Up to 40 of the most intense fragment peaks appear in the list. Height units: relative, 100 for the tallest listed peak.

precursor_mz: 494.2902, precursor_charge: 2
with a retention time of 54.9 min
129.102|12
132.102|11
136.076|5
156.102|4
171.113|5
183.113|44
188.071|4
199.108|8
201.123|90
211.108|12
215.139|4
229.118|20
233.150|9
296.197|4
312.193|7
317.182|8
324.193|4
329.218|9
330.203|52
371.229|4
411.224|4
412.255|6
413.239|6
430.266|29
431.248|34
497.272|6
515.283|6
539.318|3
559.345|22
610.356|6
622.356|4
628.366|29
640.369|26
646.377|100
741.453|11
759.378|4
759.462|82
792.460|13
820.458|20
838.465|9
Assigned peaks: y1 132.102 | y2 233.150 | y3 330.203 | y4 431.248 | y5 559.345 | y6 646.377 | y7 759.462 | b2 229.118 | y2-H2O 215.139 | y3-H2O 312.193 | y4-H2O 413.239 | y6-H2O 628.366 | y7-H2O 741.453 | y7-H2O^2 371.229 | b2-H2O 211.108 | b3-H2O 324.193 | b4-H2O 411.224 | b5-H2O 539.318 | b6-H2O 640.369 | b8-H2O 838.465 | a2 201.123 | int. TP-CO 171.113 | int. TP 199.108 | int. SKT 317.182 | int. ISK 329.218 | int. ISKT 430.266
Interpretation: EVISKTPTL
ID confidence: almost certain
Modified residues: none
Chemical formula: C44H78N10O15
Matched intensity: 81%
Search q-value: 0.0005
Source protein: CREB3 regulatory factor (CREBRF, Q8IUR6)
Residues: 131-139
Taxon: Homo sapiens
Observed mass: 986.566 Da

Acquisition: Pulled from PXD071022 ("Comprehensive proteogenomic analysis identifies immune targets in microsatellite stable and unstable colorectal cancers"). Species of origin: Homo sapiens. Measurement was carried out with no protease digestion. Run on Orbitrap Ascend.